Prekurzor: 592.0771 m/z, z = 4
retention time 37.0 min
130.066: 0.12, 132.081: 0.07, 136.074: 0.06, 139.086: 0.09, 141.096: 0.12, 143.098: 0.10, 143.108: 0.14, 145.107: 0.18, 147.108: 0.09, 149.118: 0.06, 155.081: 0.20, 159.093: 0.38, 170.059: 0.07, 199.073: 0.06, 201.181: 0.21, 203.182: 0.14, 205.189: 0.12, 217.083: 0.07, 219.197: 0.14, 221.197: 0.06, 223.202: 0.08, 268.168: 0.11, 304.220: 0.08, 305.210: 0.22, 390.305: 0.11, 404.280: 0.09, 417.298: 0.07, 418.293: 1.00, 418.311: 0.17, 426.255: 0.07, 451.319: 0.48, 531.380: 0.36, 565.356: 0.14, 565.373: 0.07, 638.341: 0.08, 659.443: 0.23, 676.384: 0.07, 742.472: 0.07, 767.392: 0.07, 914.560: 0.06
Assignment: [+304.2054]-IIQTPGLWESENQNK[+304.2054]
Posterior probability: 90%
Could also be: n/a
Modified residues: an iTRAQ 8-plex tag on the N-terminus and an iTRAQ 8-plex tag on K15
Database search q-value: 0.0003
From protein: Ras-related protein Rab-18 (RAB18, A0ABI7XQJ9)
Position in protein: 169-183
Residues whose order the peaks leave open: T4-G6, L7-Q13
Labelled peaks: 418.293 -> b(1), 451.319 -> y(1), 159.093 -> Imm-W, 531.380 -> b(2), 659.443 -> b(3), 305.210 -> tag ion, 155.081 -> internal-PG, 565.356 -> y(2), 390.305 -> a(1), 217.083 -> internal-ES, 676.384 -> y(3)-NH3, 742.472 -> b(4)-H2O, 199.073 -> internal-ES-H2O, 914.560 -> b(6)

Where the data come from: The sample is from Felis catus. Recorded for this sample: time: 7 days post-infection. enzyme=trypsin. The data come from TripleTOF 5600.